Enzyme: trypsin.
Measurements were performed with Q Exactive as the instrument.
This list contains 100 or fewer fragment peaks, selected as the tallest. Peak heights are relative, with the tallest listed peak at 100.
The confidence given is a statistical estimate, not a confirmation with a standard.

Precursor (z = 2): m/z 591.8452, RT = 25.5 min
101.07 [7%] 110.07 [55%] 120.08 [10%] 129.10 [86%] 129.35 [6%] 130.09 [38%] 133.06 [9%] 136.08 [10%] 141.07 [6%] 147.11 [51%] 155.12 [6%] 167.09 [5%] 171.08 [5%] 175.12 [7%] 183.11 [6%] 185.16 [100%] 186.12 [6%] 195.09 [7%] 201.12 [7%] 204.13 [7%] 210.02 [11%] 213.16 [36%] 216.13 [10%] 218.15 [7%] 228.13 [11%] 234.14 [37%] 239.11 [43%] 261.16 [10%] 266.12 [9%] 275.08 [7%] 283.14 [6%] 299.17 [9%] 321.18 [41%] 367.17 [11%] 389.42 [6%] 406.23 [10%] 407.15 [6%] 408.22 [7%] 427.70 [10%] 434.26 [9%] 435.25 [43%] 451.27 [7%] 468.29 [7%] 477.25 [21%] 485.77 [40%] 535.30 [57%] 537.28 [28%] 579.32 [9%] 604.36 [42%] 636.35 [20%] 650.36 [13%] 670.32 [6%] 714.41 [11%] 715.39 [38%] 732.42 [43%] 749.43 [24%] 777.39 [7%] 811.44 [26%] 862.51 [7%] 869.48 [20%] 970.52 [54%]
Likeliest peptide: IVTHQGLLSSK
ID confidence: firm
Modifications: none
Formula: C52H91N15O16
Calculated monoisotopic mass: 1181.6768 Da
Precursor mass error: -0.8 ppm
Explained intensity: 79%
Bond coverage: 10 of 10
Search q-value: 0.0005
Measured neutral mass: 1181.676 Da
Explained peaks: a2 = 185.16 | y1-H2O = 129.10 | y10^2+ = 535.30 | imm H = 110.07 | y9 = 970.52 | y1 = 147.11 | int. TH = 239.11 | y8^2+ = 435.25 | y7 = 732.42 | y6 = 604.36 | y3 = 321.18 | y9^2+ = 485.77 | y7-NH3 = 715.39 | y1-NH3 = 130.09 | y2 = 234.14 | b2 = 213.16 | b7 = 749.43 | y9-NH3^2+ = 477.25 | y8 = 869.48 | b6 = 636.35 | y7-H2O = 714.41 | int. THQ = 367.17 | y2-H2O = 216.13 | y4 = 434.26 | int. QGL = 299.17 | int. HQ = 266.12 | b5 = 579.32 | b4 = 451.27 | int. VT = 201.12 | imm Q = 101.07 | b8 = 862.51 | int. VT-H2O = 183.11